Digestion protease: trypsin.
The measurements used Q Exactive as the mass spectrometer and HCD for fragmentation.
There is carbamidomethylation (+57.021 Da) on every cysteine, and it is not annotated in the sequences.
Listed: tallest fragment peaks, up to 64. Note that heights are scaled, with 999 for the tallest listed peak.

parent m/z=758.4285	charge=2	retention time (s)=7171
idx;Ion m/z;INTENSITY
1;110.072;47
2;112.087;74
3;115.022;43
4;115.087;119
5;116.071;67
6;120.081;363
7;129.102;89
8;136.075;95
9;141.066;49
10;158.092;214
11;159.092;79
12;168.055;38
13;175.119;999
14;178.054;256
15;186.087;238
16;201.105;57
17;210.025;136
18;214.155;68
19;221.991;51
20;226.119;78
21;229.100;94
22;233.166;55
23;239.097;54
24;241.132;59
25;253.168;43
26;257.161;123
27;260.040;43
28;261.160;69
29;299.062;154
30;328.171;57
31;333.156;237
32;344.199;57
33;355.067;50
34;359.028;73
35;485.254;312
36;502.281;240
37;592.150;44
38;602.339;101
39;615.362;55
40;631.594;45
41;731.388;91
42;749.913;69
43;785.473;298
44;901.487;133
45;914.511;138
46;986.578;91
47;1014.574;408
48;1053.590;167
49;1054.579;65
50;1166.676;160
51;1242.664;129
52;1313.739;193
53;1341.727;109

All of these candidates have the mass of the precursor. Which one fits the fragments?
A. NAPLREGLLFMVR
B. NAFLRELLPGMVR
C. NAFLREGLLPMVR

C; NAFLREGLLPMVR.

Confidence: 0.99
What each peak is: 112.087 immonium R-NH3; 120.081 immonium F; 158.092 a2; 175.119 y1; 186.087 b2; 201.105 int(PM-CO); 229.100 int(PM); 233.166 int(FL-CO); 257.161 y2-NH3; 261.160 int(FL); 328.171 int(PMV); 333.156 b3; 485.254 y4-NH3; 502.281 y4; 602.339 b5; 615.362 y5; 731.388 b6; 749.913 prec-NH3++; 785.473 y7; 901.487 b8; 914.511 y8; 986.578 a9; 1014.574 b9; 1053.590 y9-NH3; 1166.676 y10-NH3; 1242.664 b11; 1313.739 y11-NH3; 1341.727 b12